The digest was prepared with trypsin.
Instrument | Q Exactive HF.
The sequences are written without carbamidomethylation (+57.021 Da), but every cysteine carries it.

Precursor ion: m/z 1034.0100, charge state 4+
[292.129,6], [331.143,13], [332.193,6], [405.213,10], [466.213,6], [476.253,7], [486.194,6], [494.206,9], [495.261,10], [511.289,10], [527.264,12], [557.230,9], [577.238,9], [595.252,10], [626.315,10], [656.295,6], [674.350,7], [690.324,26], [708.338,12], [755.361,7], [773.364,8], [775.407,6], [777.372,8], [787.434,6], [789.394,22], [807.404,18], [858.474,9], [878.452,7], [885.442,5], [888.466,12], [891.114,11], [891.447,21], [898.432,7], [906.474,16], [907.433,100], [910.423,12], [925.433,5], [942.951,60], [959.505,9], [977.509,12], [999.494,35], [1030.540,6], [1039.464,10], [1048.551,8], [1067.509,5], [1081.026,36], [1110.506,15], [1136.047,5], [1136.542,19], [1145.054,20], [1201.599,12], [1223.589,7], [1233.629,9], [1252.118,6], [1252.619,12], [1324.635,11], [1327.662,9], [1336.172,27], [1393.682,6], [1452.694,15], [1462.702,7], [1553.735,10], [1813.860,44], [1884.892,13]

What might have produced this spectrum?
GAMAYTIVVAANANDPATLQYLAPYTGATLAEHFMYQGK, 99%

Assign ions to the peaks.
- 907.433: y(16)++
- 942.951: y(17)++
- 1813.860: y(16)
- 1081.026: y(19)++
- 999.494: y(18)++
- 1336.172: y(24)++
- 690.324: b(7)-H2O
- 789.394: b(8)-H2O
- 891.447: y(24)+++ M+1
- 1145.054: y(20)++
- 1136.542: y(20)-NH3++
- 807.404: b(8)
- 906.474: b(9)
- 1110.506: y(9)
- 1452.694: y(13)
- 331.143: b(4)
- 1884.892: y(17)
- 888.466: b(9)-H2O
- 977.509: b(10)
- 708.338: b(7)
- 910.423: y(7)
- 1201.599: y(21)++
- 1252.619: y(22)++ M+1
- 1324.635: y(11)
- 891.114: y(24)+++
- 511.289: int. PATLQ
- 1553.735: y(14)
- 495.261: y(4)
- 595.252: b(6)
- 405.213: int. LQY
- 1039.464: y(8)
- 494.206: b(5)
- 959.505: b(10)-H2O
- 1327.662: y(24)-NH3++
- 1233.629: b(13)
- 577.238: b(6)-H2O
- 773.364: y(6)
- 1048.551: b(11)
- 777.372: y(14)++
- 674.350: int. PATLQY
- 1462.702: b(15)
- 898.432: y(16)-H2O++
- 476.253: int. QYLA
- 1223.589: y(10)
- 332.193: y(3)
- 1252.118: y(22)++
- 466.213: a(5)
- 292.129: int. QY
- 1393.682: y(25)++
- 1030.540: b(11)-H2O
- 1136.047: y(20)-H2O++